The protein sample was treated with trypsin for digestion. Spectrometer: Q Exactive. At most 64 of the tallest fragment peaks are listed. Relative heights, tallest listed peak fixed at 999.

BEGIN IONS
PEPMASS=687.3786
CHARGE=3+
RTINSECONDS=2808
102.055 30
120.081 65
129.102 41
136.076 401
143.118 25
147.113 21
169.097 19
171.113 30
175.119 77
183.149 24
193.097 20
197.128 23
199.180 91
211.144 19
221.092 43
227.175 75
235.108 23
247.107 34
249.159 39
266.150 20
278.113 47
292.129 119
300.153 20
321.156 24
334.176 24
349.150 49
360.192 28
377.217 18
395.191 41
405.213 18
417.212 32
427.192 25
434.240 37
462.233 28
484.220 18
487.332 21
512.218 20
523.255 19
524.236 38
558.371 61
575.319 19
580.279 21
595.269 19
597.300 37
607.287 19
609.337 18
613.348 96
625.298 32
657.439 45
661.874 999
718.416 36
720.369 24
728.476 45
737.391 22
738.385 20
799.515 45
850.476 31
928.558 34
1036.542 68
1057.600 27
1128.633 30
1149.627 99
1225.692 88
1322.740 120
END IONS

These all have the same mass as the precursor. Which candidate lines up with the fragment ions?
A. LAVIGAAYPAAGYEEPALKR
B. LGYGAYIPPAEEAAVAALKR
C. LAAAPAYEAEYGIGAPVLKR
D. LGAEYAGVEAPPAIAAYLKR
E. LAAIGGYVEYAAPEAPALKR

B, that is, LGYGAYIPPAEEAAVAALKR. For the b and y ions, the match counts are 2 for A, 19 for B, 1 for C, 2 for D and 2 for E.

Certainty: 0.99
Ion assignments: 102.055 (imm E), 136.076 (imm Y), 143.118 (a2), 169.097 (internal-PA), 171.113 (b2), 175.119 (y1), 183.149 (internal-IP-CO), 193.097 (internal-GY-CO), 211.144 (internal-IP), 221.092 (internal-GY), 235.108 (internal-AY), 266.150 (internal-PPA), 278.113 (internal-GYG), 292.129 (internal-YGA), 334.176 (b3), 349.150 (internal-GYGA), 395.191 (internal-PPAE), 405.213 (internal-GAYI), 434.240 (a5), 462.233 (b5), 487.332 (y4), 524.236 (internal-PPAEE), 558.371 (y5), 595.269 (internal-PPAEEA), 597.300 (a6), 607.287 (b6-H2O), 613.348 (y12^2), 625.298 (b6), 657.439 (y6), 661.874 (y13^2), 718.416 (y14^2), 720.369 (b7-H2O), 728.476 (y7), 738.385 (b7), 799.515 (y8), 928.558 (y9), 1057.600 (y10), 1128.633 (y11), 1225.692 (y12), 1322.740 (y13)